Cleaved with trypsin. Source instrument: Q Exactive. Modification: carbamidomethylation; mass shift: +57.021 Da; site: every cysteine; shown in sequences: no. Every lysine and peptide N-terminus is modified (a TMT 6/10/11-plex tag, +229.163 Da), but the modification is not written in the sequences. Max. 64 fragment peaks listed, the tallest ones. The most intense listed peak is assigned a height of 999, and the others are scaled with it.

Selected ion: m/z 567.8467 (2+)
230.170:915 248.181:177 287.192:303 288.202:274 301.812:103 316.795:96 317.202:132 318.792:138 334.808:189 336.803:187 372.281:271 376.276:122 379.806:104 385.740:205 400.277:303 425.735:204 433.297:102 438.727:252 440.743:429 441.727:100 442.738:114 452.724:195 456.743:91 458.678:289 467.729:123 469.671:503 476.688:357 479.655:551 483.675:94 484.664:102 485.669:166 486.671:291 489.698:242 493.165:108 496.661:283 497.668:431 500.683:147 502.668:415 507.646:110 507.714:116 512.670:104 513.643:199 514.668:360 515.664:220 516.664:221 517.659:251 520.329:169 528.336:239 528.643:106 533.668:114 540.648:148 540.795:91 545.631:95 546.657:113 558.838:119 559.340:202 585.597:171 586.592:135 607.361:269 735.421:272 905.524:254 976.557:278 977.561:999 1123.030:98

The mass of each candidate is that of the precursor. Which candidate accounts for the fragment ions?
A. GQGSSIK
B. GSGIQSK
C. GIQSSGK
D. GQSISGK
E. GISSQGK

The answer is GIQSSGK, option C.

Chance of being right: 0.90
Competing matches: GLQSSGK (0.05)
Marked peaks (first sequence): [(376.276, "y1"), (433.297, "y2"), (520.329, "y3"), (607.361, "y4"), (735.421, "y5"), (287.192, "b1"), (400.277, "b2"), (528.336, "b3"), (372.281, "a2"), (558.838, "p-H2O 2+"), (559.340, "p-NH3 2+"), (230.170, "cleaved tag")]